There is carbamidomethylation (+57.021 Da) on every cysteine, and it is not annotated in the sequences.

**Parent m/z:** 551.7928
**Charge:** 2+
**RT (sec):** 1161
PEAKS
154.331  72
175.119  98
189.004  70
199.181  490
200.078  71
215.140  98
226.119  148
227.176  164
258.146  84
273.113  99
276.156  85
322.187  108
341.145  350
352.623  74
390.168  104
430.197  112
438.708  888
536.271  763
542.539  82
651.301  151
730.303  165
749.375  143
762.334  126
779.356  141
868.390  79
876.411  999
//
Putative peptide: ILPQDPYEK (98%)
Modifications: none
Chemical formula: C51H79N11O16
Precursor error: +0.4 ppm
Matched intensity: 83%
Cleavages seen: 5 of 8
Peak annotations:
199.18 → a2+
226.12 → internal PQ
227.18 → b2+
258.15 → y2-H2O+
276.16 → y2+
341.15 → internal PQD
390.17 → internal PYE
430.20 → y7-NH3++
438.71 → y7++
536.27 → y4+
651.30 → y5+
730.30 → internal PQDPYE
762.33 → y6-NH3+
779.36 → y6+
876.41 → y7+

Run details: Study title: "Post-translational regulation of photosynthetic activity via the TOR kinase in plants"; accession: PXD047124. Origin (species): Nicotiana benthamiana. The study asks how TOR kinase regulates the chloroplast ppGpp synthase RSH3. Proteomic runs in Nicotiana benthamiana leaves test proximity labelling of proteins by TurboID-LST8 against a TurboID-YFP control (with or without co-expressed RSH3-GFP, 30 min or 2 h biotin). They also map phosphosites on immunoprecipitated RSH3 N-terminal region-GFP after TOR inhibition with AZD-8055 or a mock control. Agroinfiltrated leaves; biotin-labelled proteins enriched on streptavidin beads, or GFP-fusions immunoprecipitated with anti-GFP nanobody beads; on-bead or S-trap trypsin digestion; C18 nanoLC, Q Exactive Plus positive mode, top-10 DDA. Sample conditions: material: leaf; treatment: biotin labelling; extract: streptavidin enrichment of biotinylated proteins. The enzyme used for digestion was trypsin. Dissociation method: HCD.